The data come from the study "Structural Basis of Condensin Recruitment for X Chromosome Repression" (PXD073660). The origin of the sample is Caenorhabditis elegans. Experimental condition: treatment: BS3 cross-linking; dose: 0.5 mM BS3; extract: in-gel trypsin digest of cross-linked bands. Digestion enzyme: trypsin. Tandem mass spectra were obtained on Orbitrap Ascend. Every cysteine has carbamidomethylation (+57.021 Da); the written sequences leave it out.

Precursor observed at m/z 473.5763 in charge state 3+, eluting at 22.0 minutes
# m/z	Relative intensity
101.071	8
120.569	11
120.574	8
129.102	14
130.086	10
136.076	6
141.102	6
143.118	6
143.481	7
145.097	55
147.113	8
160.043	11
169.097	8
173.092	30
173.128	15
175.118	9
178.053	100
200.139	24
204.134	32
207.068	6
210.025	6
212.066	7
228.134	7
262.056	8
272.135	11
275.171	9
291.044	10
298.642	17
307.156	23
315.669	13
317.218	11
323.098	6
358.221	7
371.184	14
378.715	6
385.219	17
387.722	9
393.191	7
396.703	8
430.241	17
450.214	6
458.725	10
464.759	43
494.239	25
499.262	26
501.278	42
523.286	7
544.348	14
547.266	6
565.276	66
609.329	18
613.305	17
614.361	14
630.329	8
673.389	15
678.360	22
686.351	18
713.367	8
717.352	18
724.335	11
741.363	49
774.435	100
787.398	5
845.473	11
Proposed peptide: RDLNNQLATAM(+15.99)R
Est. probability: 0.99
Mods: oxidation on M11; Molecular formula: C56H99N21O20S; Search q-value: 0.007; Measured neutral mass: 1417.707 Da
What each peak is: immonium Q at 101.071 | y1 at 175.118 | b2 at 272.135 | b5-NH3(2+) at 298.642 | b5(2+) at 307.156 | b6(2+) at 371.184 | b3 at 385.219 | y3 at 393.191 | y4-CH4SO at 430.241 | y4 at 494.239 | b4 at 499.262 | y5-CH4SO at 501.278 | y5-H2O at 547.266 | y5 at 565.276 | b5 at 613.305 | y6-CH4SO at 614.361 | y6 at 678.360 | a6 at 713.367 | b6-NH3 at 724.335 | b6 at 741.363